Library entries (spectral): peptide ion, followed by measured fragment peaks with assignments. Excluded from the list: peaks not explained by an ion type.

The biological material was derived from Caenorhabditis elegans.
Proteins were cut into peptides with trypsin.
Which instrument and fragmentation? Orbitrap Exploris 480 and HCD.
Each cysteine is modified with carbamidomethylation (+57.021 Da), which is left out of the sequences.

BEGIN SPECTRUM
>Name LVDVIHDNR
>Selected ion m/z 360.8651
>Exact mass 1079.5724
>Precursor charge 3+
      mass  intensity annotation
--------------------------------
    158.09        179     y1-NH3
    175.12        739         y1
    185.16        759         a2
    187.11        657 VD-CO internal
    213.16        108         b2
    215.10        409 VD internal
    253.09        103 HD internal
    271.13        705       y4²⁺
    289.16        719         y2
    314.17        152 VDV internal
    327.67        440       y5²⁺
    377.20         88       y6²⁺
    404.18        285         y3
    434.71        502       y7²⁺
    484.25        204       y8²⁺
    541.25        999         y4
    654.33        574         y5
    753.38        140         y6
    868.42        157         y7
END SPECTRUM
Assignment confidence: 0.99

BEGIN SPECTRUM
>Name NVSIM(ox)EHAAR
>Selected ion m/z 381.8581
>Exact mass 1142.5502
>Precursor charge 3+
      mass  intensity annotation
--------------------------------
    175.12        448         y1
    186.12        999         a2
    214.12        166         b2
    317.19        206         y3
    333.67        291 y6-CH4SO²⁺
    365.67        616       y6²⁺
    422.21        223       y7²⁺
    433.72        245 y8-CH4SO²⁺
    454.25        237         y4
    465.72        251       y8²⁺
    583.29        283         y5
    666.33        514   y6-CH4SO
    730.32        247         y6
END SPECTRUM
Assignment confidence: 0.99

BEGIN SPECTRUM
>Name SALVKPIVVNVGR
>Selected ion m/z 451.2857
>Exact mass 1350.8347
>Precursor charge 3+
      mass  intensity annotation
--------------------------------
    131.08        941         a2
    159.08        484         b2
    175.12        153         y1
    183.15        118 PI-CO internal
    185.16        155 LV-CO internal
    186.12         85 VN-CO internal
    211.14        104 PI internal
    213.16         62 LV internal
    214.12         97 VN internal
    228.17        130 VK internal
    232.14        209         y2
    272.16        258         b3
    310.21         80 PIV internal
    331.21        246         y3
    339.24         96 KPI internal
    371.23        140         b4
    427.27        164       y8²⁺
    428.22        115     y4-NH3
    438.31        181 LVKP internal
    445.25        999         y4
    491.31        265       y9²⁺
    544.32        705         y5
    596.37         62         b6
    597.38         97      y11²⁺
    643.38        244         y6
    709.46        365         b7
    756.47         67         y7
    808.52        312         b8
    853.52        834         y8
END SPECTRUM
Assignment confidence: 0.99

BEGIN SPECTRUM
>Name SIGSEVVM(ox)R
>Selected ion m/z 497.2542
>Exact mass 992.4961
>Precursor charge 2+
      mass  intensity annotation
--------------------------------
    173.13        999         a2
    175.12         74         y1
    201.12        162         b2
    258.14         45         b3
    421.22         44         y3
    456.29         29   y4-CH4SO
    520.29         55         y4
    585.33         34   y5-CH4SO
    649.33         48         y5
    672.37         42   y6-CH4SO
    729.39        476   y7-CH4SO
    736.35         42         y6
    775.37         34     y7-H2O
    793.38        445         y7
END SPECTRUM
Assignment confidence: 0.99

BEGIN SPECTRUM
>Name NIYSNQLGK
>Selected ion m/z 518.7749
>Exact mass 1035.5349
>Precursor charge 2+
      mass  intensity annotation
--------------------------------
    129.10         85     y1-H2O
    136.08        155     imm. Y
    147.11         35         y1
    200.14        999         a2
    204.13         73         y2
    228.13        155         b2
    243.11         31 NQ internal
    317.22         56         y3
    330.14         39 SNQ internal
    443.22         30 SNQL internal
    445.28         30         y4
    493.20         54 YSNQ internal
    510.26        239 parent-NH3²⁺
    559.32         44         y5
    646.35        219         y6
    791.40         39     y7-H2O
    792.39         43     y7-NH3
    809.41        626         y7
END SPECTRUM
Assignment confidence: 0.99

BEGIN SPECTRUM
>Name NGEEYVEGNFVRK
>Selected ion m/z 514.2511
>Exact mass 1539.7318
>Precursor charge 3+
      mass  intensity annotation
--------------------------------
    120.08        999     imm. F
    129.10        695     y1-H2O
    130.09        206     y1-NH3
    136.07        807     imm. Y
    147.11        324         y1
    172.07        171         b2
    425.23        152       y7²⁺
    474.77        264       y8²⁺
    556.30        199       y9²⁺
    611.81        221  y10-H2O²⁺
    620.81        148      y10²⁺
    720.41        380         y6
    849.46        440         y7
END SPECTRUM
Assignment confidence: 0.99